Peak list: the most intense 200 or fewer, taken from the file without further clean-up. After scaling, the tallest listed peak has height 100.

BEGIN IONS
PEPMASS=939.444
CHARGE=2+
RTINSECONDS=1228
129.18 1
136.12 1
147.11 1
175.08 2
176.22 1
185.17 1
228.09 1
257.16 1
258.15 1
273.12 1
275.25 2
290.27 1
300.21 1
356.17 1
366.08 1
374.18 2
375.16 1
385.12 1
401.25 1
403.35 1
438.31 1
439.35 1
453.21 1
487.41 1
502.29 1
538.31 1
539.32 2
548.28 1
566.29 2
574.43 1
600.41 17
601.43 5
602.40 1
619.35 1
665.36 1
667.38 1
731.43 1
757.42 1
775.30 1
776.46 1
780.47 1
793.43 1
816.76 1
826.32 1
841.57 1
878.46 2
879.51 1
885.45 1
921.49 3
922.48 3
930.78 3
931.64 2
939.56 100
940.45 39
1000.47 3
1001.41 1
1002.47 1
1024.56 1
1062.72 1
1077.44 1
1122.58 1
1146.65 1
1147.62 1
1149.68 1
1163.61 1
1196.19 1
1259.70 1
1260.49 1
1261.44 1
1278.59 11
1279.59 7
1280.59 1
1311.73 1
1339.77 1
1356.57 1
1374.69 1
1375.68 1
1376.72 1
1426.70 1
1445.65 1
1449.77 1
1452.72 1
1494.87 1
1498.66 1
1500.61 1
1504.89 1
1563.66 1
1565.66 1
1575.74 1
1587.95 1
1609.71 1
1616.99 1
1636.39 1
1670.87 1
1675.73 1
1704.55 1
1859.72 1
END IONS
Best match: LYARDHEDYDPQTVR
Confidence in the match: 99%
Mods: none
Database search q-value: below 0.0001
Protein: Ubiquitin carboxyl-terminal hydrolase 9X (USP9X, Q93008)
Protein positions: 629-643
Species: Homo sapiens
Interpreted peaks:
mz,ion
136.12,imm Y
175.08,y1+
257.16,y2-NH3+
487.41,b4-NH3+
600.41,y5+
619.35,b5+
878.46,y7+
879.51,y7+ iso1
885.45,b7+
930.78,precursor-H2O++
1000.47,b8+
1001.41,b8+ iso1
1259.70,y10+
1261.44,b10-NH3+
1278.59,b10+
1279.59,b10+ iso1
1375.68,b11+
1376.72,b11+ iso1

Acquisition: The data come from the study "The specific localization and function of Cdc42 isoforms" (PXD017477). Sample from Homo sapiens. The sample: strain: HEK; material: cell lysate; extract: GFP-Trap immunoprecipitation, on-bead trypsin/LysC digest; time: 2 days after transfection. The enzyme used for digestion was trypsin. Peptides were fragmented with HCD and the spectra were recorded on Orbitrap Fusion. The fragment scans are low resolution (about ±0.5 m/z).